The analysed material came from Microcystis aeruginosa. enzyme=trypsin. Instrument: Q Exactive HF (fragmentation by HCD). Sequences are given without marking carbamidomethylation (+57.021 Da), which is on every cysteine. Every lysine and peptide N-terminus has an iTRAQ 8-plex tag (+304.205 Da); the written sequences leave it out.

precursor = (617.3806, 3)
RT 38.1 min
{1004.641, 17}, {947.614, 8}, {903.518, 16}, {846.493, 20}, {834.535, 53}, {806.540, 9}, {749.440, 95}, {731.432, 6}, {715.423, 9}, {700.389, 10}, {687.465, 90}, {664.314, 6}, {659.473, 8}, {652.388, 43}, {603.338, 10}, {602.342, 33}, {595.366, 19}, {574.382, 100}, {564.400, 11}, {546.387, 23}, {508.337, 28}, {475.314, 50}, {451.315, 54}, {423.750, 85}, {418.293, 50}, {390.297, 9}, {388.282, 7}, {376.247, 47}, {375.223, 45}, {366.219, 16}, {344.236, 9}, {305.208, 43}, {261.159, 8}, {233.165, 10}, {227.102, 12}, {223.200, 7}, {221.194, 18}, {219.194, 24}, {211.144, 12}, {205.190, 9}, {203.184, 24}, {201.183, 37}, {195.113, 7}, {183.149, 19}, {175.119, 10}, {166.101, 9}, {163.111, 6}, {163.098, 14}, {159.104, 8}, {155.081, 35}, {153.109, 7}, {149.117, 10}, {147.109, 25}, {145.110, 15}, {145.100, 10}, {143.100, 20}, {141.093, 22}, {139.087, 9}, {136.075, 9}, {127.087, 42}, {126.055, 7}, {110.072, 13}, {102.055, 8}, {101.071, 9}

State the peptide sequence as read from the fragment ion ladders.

The precursor ion at m/z 617.3806 carries charge 3+, so its neutral mass is 1849.120 Da.

y ions read from the C-terminal end; the starting point is water plus a proton (19.018):
y1 451.315: +432.297 = K(+304.21)
y2 508.337: +57.022 = G
y3 595.366: +87.029 = S
y4 652.388: +57.022 = G
y5 749.440: +97.052 = P
y6 846.493: +97.053 = P
y7 903.518: +57.025 = G
Intact peptide (MH+) less the final y ion: 946.61 = unidentified residues

Starting from a proton (1.007), the b series reads from the N-terminus:
b1 418.293: +417.286 = L/I with the terminal +304.21
b2 475.314: +57.021 = G
b3 574.382: +99.068 = V
b4 687.465: +113.083 = L/I
b5 834.535: +147.070 = F
b6 947.614: +113.079 = L/I
b7 1004.641: +57.027 = G

With a calculated mass of 1849.129 Da, IGVIFLGPPGSGK is the matched peptide. The mass differences alone cannot distinguish L from I.

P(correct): 0.99
Identified fragments: b3 (574.382); y5 (749.440); b4 (687.465); y6²⁺ (423.750); y1 (451.315); b5 (834.535); b1 (418.293); b2 (475.314); y5²⁺ (375.223); y4 (652.388); whole tag (305.208); int. GP-CO (127.087); int. GP (155.081); y2 (508.337); a3 (546.387); y6 (846.493); y3 (595.366); b7 (1004.641); y7 (903.518); y5-H2O²⁺ (366.219); int. IF-CO (233.165); a5 (806.540); a1 (390.297); b6 (947.614); int. IF (261.159); a4 (659.473); int. PP (195.113); y5-H2O (731.432)